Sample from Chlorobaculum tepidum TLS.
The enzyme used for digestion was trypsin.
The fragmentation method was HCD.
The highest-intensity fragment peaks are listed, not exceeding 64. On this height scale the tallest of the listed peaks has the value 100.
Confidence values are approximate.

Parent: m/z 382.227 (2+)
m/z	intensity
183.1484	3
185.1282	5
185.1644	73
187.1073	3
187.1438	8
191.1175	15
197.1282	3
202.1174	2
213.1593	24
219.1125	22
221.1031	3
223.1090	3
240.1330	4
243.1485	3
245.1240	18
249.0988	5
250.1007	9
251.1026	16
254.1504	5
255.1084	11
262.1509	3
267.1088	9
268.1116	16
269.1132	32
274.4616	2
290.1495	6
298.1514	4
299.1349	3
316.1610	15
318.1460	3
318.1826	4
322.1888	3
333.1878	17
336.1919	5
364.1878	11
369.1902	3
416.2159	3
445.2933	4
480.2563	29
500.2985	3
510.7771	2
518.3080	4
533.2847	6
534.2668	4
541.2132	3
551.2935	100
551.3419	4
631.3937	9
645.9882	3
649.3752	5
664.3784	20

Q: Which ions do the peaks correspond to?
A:
LA internal: 185.1282
a2: 185.1644
AF-CO internal: 191.1175
b2: 213.1593
AF internal: 219.1125
y2-NH3: 245.1240
y2: 262.1509
AFA internal: 290.1495
y3-NH3: 316.1610
y3: 333.1878
y4: 480.2563
y5-H2O: 533.2847
y5-NH3: 534.2668
y5: 551.2935
y6: 664.3784

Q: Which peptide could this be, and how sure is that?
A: VLAFASR - 99%